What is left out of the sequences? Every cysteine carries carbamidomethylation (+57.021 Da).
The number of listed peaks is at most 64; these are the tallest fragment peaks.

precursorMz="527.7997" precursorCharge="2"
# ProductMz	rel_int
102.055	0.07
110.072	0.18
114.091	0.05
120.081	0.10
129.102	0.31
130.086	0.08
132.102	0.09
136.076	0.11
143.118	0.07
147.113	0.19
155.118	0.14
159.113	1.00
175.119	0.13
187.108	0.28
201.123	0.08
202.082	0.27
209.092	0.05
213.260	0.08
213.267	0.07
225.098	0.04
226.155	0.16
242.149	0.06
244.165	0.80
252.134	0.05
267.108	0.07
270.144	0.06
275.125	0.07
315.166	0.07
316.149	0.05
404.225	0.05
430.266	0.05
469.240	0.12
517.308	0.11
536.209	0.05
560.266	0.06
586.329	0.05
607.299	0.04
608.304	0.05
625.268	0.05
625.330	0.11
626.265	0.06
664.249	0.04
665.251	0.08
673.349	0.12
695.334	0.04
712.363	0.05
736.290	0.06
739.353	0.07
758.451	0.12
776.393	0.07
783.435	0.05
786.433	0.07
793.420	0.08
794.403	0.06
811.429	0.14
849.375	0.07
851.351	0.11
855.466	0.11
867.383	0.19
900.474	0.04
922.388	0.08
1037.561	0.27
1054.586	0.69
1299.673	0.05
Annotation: 147.11 = y1, 244.17 = y2, 430.27 = y4, 673.35 = y6, 786.43 = y7, 900.47 = y8, 155.12 = b1, 625.33 = b5, 712.36 = b6, 811.43 = b7, 129.10 = y1-18, 130.09 = y1-17, 226.16 = y2-18, 252.13 = b2-17, 608.30 = b5-17, 695.33 = b6-17, 793.42 = b7-18, 794.40 = b7-17, 783.44 = a7, 1054.59 = precursor
Possible identities:
1) [+26.0157]-KNIQDSVPK | probable
Modifications: an acetaldehyde adduct on the N-terminus
Error: +2.8 ppm
Share of listed intensity explained: 40%
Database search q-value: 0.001
From protein: Dynamin-1-like protein (DNM1L, O00429)
Taxon: Homo sapiens
Order taken from the database: Q4-D5

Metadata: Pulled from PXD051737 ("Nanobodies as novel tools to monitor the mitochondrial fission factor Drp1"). The sample analysed here came from Homo sapiens. Recorded for this sample: strain: U2OS; material: cell lysate pull-down (bound fraction); extract: nanotrap immunoprecipitation. Peptides were produced with trypsin as the protease. The data come from Q Exactive HF. The peak lists were processed by MaxQuant, which moves fragments of known charge to their 1+ m/z.